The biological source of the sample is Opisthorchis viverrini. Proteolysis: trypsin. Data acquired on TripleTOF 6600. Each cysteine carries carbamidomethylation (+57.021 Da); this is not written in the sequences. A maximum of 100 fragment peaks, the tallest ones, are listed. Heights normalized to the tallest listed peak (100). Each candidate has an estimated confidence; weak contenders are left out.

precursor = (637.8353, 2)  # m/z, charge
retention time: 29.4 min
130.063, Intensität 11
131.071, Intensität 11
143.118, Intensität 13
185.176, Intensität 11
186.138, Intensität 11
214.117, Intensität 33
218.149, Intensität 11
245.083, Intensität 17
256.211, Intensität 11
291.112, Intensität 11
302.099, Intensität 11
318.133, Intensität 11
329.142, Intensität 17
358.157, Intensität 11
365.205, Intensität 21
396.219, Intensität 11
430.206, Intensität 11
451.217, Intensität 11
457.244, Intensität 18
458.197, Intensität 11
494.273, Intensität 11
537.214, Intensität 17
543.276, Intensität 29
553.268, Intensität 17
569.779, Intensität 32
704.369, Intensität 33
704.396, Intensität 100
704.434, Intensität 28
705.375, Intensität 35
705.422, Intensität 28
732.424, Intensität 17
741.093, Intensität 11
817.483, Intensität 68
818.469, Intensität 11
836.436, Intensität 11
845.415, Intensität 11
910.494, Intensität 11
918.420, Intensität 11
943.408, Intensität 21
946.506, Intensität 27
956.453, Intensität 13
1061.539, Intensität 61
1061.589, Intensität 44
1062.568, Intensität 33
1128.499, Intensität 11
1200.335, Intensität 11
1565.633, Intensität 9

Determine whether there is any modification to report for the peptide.
No, none.

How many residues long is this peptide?
Its length is 12 residues.

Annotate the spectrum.
mz,ion
214.117,b3
218.149,y2
329.142,b4
358.157,internal-DEL
365.205,y3
458.197,b5
494.273,y4
553.268,b6-H2O
704.396,y6
817.483,y7
946.506,y8
1061.539,y9

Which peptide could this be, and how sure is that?
1. GGVDELPIEFAK, 99%

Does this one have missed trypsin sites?
The peptide contains none.

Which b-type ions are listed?
b3, b4 and b5.

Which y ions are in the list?
y2, y3, y4, y6, y7, y8 and y9.